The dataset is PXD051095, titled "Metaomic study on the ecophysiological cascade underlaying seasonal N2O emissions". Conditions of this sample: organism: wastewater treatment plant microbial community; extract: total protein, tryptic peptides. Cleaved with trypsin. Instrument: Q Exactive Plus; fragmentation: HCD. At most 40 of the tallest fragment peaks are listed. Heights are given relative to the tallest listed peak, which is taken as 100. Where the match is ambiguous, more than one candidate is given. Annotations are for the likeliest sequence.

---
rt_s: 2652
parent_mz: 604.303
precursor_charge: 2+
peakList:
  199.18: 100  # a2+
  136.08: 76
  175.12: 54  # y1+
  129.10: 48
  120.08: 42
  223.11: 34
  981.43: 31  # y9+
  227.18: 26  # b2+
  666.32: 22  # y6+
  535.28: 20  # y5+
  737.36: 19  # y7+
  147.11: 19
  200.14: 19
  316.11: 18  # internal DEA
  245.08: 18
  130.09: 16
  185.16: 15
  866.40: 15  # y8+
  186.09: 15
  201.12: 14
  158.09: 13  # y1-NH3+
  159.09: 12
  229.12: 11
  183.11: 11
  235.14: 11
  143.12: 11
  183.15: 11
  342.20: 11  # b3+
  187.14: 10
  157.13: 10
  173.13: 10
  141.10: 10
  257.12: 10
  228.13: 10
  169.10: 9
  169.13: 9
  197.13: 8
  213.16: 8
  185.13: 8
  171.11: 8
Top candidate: LLDEAMSTATR
Confidence in the match: 0.99
Alternative assignments: none
Mods: none
Chemical formula: C49H86N14O19S
Monoisotopic mass: 1206.5914 Da
Matched intensity: 40%
Bonds covered: 6 of 10
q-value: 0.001
Protein match: Enoyl-CoA hydratase (E4Q23_09340, A0ABX1TUQ8)
Residues: 186-196